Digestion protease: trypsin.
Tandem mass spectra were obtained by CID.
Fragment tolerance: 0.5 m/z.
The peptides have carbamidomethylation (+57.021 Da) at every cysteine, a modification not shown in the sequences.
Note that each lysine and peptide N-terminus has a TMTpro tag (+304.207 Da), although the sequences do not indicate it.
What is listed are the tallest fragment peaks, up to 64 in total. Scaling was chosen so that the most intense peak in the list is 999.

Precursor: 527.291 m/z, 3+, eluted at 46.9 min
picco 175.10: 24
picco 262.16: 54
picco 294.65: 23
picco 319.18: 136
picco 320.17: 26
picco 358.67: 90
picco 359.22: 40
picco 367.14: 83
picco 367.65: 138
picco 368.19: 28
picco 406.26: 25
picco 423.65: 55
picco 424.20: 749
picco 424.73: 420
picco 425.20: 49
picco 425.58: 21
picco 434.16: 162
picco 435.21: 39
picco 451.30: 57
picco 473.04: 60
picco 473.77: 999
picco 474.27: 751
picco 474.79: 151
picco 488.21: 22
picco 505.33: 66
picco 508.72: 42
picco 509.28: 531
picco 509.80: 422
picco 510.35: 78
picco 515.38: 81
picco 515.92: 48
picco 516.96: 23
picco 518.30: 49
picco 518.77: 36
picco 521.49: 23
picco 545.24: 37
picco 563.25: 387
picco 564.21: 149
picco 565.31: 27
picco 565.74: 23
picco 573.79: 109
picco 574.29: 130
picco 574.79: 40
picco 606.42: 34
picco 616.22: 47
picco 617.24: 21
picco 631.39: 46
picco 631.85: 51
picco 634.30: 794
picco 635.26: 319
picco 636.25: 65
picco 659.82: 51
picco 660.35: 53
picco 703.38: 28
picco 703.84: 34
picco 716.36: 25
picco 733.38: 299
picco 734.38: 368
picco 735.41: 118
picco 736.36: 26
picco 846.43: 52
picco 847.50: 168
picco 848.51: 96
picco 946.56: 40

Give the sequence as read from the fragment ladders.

In neutral form, the 3+ precursor at m/z 527.291 has a mass of 1578.851 Da.

y ladder as read from the C-terminus, with water plus a proton (19.018) as the base:
y1 175.10: +156.08 = R
y2 262.16: +87.06 = S
y3 319.18: +57.02 = G
y4 434.16: +114.98 = D
y5 563.25: +129.09 = E
y6 634.30: +71.05 = A
y7 733.38: +99.08 = V
y8 846.43: +113.05 = L/I
MH+ - last y ion: 733.43 = a gap that this step does not resolve

b series, reading in from the N-terminus, initial value a proton (1.007):
b1 406.26: +405.25 = T with the terminal +304.21
b2 505.33: +99.07 = V
b3 606.42: +101.09 = T
b4 734.38: +127.96 = Q
b5 847.50: +113.12 = L/I
b6 946.56: +99.06 = V

Matched to TVTQLVAEDGSR, 1578.854 Da calc. The ladders do not distinguish L from I.

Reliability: 99%
Annotation: 175.10 -> y1 +R, 262.16 -> y2 +S, 319.18 -> y3 +G, 434.16 -> y4 +D, 563.25 -> y5 +E, 634.30 -> y6 +A, 733.38 -> y7 +V, 367.14 -> y7^2, 846.43 -> y8 +L, 424.20 -> y8^2, 406.26 -> b1 +T, 505.33 -> b2 +V, 606.42 -> b3 +T, 734.38 -> b4 +Q, 847.50 -> b5 +L, 946.56 -> b6 +V, 473.77 -> b6^2, 509.28 -> b7^2 +A, 574.29 -> b8^2 +E, 631.39 -> b9^2 +D, 659.82 -> b10^2 +G, 703.38 -> b11^2 +S, 545.24 -> y5-18, 616.22 -> y6-18, 435.21 -> y4+i, 564.21 -> y5+i, 635.26 -> y6+i, 735.41 -> b4+i, 848.51 -> b5+i